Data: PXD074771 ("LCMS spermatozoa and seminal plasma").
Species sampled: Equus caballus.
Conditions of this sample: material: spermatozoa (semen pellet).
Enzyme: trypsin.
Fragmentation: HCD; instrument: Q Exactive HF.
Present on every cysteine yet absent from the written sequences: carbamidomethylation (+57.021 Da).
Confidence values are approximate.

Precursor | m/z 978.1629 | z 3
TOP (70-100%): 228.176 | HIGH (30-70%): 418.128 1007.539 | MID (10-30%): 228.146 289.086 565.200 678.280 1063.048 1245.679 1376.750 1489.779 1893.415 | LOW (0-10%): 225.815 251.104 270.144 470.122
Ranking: {"[+27.9949]-MEEFLLQPGEQILMVTGWHTLYLR": "40%"}
Neutral mass: 2931.467 Da
Ions assigned: 289.086 -> b2+; 418.128 -> b3+; 565.200 -> b4+; 678.280 -> b5+; 1007.539 -> y17++; 1063.048 -> y18-NH3++; 1245.679 -> y10+; 1489.779 -> y12+